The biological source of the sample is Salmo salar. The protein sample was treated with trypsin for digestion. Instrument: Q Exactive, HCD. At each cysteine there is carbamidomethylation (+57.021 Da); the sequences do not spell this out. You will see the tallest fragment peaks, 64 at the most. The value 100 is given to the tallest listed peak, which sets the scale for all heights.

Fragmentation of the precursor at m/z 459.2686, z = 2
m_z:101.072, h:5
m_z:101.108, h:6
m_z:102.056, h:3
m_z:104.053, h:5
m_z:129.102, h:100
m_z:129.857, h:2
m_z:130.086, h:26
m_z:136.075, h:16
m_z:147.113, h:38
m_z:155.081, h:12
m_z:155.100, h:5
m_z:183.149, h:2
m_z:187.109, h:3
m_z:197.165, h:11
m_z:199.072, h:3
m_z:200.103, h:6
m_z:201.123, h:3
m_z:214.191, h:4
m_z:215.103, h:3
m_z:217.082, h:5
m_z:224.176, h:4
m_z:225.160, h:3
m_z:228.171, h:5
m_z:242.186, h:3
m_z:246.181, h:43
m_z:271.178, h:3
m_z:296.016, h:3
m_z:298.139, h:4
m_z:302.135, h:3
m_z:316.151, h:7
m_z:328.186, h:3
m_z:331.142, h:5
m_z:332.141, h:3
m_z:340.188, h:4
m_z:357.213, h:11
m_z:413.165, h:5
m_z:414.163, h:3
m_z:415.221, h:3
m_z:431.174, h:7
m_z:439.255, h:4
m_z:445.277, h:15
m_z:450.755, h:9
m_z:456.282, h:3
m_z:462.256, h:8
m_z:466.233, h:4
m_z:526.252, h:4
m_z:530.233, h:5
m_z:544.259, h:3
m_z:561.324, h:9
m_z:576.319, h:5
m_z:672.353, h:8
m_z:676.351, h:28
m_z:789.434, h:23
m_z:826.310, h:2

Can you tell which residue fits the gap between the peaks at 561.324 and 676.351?
The separation is 115.027, consistent with aspartate (D) at residue mass 115.027.

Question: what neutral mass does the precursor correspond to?
916.523 Da, found by subtracting 1.00728 from the m/z and multiplying the difference by 2.

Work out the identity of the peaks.
y1-H2O 129.10, y2 246.18, y1 147.11, y6 676.35, y1-NH3 130.09, y7 789.43, b3 357.21, y5 561.32, p-NH3^2+ 450.76, b6 672.35, y4 462.26, internal-DVSE 431.17, internal-VSE 316.15, a1 101.11, internal-SE 217.08, y2-H2O 228.17, b2-H2O 224.18, internal-VSE-H2O 298.14, a2 214.19, b3-NH3 340.19, b4-NH3 439.26, internal-DV 215.10, b2-NH3 225.16, b2 242.19, E immonium 102.06, b4 456.28, internal-SE-H2O 199.07, internal-VS 187.11, internal-DVS 302.14, internal-LDV 328.19, internal-LDVS 415.22

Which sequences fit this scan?
KLDVSEVK
Certainty: 99%

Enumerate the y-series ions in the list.
y1, y2, y4, y5, y6 and y7.

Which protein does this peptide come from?
LOW QUALITY PROTEIN: complement C3 (LOC106586139, A0A1S3PMF1), residues 1509 to 1516.

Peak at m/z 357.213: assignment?
The signal at m/z 357.213 corresponds to b3, namely the first 3 residues (KLD), charge 1+.

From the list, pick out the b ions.
b2, b3, b4 and b6.